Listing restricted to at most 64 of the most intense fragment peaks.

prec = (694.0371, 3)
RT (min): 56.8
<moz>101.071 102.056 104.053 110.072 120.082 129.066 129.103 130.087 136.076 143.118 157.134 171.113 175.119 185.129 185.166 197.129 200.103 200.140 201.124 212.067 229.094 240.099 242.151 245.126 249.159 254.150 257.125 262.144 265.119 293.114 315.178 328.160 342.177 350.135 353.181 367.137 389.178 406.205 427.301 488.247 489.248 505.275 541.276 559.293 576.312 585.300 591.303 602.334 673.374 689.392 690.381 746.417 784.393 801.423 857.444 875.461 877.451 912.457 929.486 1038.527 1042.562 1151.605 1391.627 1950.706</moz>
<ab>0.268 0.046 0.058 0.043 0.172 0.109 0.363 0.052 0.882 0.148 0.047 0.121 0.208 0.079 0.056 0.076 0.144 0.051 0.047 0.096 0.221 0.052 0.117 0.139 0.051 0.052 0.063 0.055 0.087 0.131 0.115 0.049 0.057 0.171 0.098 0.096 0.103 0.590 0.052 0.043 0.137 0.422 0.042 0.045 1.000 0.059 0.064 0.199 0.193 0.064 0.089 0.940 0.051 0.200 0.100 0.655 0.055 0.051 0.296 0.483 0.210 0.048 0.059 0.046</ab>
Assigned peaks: 175.119: y1 +R, 406.205: y4 +GSS, 505.275: y5 +V, 576.312: y6 +A, 689.392: y7 +I, 746.417: y8 +G, 875.461: y9 +E, 1038.527: y10 +Y, 1151.605: y11 +L, 489.248: b4, 245.126: b4++, 602.334: b5 +L, 673.374: b6 +A, 801.423: b7 +Q, 929.486: b8 +Q, 1042.562: b9 +L, 389.178: y4-NH3, 488.247: y5-NH3, 559.293: y6-NH3, 857.444: y9-H2O, 585.300: b5-NH3, 784.393: b7-NH3, 912.457: b8-NH3, 143.118: int GI-CO, 157.134: int LA-CO, 171.113: int GI, 185.129: int LA, 200.103: int AQ, 242.151: int QL, 257.125: int QQ, 265.119: int YE-CO, 293.114: int YE, 328.160: int AQQ, 350.135: int YEG, 101.071: imm. Q, 102.056: imm. E, 104.053: imm. M, 136.076: imm. Y
Likeliest peptide: KTMQLAQQLYEGIAVGSSR
Estimated confidence: 75%
Alternatives: KTMQIAQQLYEGIAVGSSR (25%)
I/L variants: identical fragment masses.
Observed mass: 2079.089 Da

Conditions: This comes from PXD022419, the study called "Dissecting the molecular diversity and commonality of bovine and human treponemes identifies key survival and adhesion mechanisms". Conditions of this sample: material: cell pellet. Protease used: trypsin. These spectra were measured on Q Exactive.